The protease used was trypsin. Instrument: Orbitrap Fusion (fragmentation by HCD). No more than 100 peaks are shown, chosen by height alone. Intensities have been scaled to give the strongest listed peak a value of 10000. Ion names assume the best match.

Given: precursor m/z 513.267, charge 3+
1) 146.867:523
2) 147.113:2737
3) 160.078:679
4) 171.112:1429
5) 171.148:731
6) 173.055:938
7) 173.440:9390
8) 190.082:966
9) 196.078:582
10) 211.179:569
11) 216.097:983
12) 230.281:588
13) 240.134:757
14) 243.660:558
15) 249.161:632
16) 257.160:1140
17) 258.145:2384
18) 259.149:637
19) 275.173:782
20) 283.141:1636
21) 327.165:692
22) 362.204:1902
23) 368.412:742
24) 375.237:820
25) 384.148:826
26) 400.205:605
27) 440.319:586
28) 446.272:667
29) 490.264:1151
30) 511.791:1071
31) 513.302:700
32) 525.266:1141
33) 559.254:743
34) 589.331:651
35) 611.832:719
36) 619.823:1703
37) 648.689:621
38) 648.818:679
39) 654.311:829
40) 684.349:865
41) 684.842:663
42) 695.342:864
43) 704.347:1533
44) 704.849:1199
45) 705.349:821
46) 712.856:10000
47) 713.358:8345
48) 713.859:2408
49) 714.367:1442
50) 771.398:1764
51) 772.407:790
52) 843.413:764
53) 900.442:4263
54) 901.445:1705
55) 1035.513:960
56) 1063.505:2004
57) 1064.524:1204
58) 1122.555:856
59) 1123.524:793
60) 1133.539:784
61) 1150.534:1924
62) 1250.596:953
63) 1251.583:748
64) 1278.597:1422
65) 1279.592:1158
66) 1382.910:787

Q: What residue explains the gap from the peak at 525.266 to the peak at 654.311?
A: With a residue mass of 129.043, glutamate (E) matches the gap of 129.045.

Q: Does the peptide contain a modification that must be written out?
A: Modifications to report: none.

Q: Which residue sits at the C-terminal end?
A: K = lysine.

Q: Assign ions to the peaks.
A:
147.113 → y1
275.173 → y2
362.204 → y3
525.266 → y4
654.311 → y5
619.823 → y10++
684.349 → y11++
712.856 → y12++
171.112 → b2
771.398 → b7
257.160 → y2-H2O
258.145 → y2-NH3
704.347 → y12-NH3++
259.149 → y2-NH3 13C
704.849 → y12-NH3++ 13C
705.349 → y12-NH3++ 13C2
713.358 → y12++ 13C
713.859 → y12++ 13C2
772.407 → b7 13C

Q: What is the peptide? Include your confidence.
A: IGETDRVLEYSQK - 0.99

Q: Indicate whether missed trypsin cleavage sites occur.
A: Missed cleavage count: 1; located after R6.

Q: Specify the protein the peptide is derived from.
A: Transcriptional regulator, TPR family (CD630_36680, Q181S0), residues 289 to 301.

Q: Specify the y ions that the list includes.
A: y1, y2, y3, y4, y5, y10, y11 and y12.